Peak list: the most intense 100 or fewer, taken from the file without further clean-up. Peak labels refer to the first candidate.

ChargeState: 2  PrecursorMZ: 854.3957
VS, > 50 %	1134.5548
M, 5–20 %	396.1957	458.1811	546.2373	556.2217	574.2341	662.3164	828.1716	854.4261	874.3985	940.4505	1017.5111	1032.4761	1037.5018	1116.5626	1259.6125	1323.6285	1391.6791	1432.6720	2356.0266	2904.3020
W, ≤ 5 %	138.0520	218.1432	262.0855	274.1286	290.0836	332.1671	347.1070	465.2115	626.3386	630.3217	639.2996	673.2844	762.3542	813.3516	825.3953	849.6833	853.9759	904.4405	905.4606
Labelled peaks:
| m/z | ion |
|---|---|
| 940.4505 | y7 |
| 1037.5018 | y8 +P |
| 1134.5548 | y9 +P |
| 290.0836 | b2 +C(cam)E |
| 347.1070 | b3 +G |
| 574.2341 | b6 +AGV |
| 825.3953 | y6-H2O |
| 1116.5626 | y9-H2O |
| 556.2217 | b6-H2O |
| 262.0855 | a2 |
| 546.2373 | a6 |
Call: C(cam)EGAGVPPPAFEWYK
ID confidence: good, 90%
Modified residues: carbamidomethylation on C1; Formula: C80H110N18O22S; Calculated mass: 1706.7763 Da; Mass error: +0.3 ppm; Protein's organism: Mus musculus; Precursor neutral mass: 1706.777 Da; Order taken from the database: C1-E2, A4-V6, P9-K15

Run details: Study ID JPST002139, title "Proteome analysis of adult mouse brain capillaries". Derived from Mus musculus. Sample details: time: adult. Enzymatic digestion was performed using trypsin. Instrument of acquisition: TripleTOF 5600.